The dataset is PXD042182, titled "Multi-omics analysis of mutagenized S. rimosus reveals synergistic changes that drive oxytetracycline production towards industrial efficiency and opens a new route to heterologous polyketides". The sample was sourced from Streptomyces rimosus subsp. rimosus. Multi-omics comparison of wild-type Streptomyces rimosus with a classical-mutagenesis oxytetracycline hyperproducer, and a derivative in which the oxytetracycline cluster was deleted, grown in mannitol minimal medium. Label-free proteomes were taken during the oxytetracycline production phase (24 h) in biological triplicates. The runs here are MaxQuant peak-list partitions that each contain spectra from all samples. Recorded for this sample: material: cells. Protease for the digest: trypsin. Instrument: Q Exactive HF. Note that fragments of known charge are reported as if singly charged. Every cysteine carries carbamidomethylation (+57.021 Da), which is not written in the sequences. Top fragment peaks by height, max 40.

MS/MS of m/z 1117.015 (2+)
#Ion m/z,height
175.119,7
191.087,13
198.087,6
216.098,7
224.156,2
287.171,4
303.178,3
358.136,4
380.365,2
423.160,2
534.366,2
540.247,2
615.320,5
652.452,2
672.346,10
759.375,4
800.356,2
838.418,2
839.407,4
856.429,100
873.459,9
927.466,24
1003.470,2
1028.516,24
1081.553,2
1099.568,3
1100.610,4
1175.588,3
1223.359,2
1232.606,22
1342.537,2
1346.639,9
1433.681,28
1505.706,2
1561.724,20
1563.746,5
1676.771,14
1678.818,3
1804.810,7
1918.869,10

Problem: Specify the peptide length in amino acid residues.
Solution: 23 residues in total.

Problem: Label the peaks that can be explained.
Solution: 175.119 [y1] | 198.087 [b3-H2O] | 216.098 [b3] | 303.178 [y2] | 358.136 [int. NQD] | 540.247 [b6-NH3] | 615.320 [y5] | 672.346 [y6] | 759.375 [y7] | 800.356 [b9] | 838.418 [y8-H2O] | 839.407 [y8-NH3] | 856.429 [y8] | 927.466 [y9] | 1028.516 [y10] | 1175.588 [y11] | 1232.606 [y12] | 1346.639 [y13] | 1433.681 [y14] | 1561.724 [y16] | 1676.771 [y17] | 1804.810 [y18] | 1918.869 [y19]

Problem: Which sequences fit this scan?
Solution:
1. GSAVNQDGASNGFTAPSGPSQQR (confidence 0.99)

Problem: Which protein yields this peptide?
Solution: Phenolphthiocerol synthesis polyketide synthase type I Pks15/1 (SRIMR7_01770, A0ABY3YSI8), residues 298 to 320.

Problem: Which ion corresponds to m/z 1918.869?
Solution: The ion y19 gives the peak at m/z 1918.869; it corresponds to the last 19 residues (NQDGASNGFTAPSGPSQQR), charge 1+.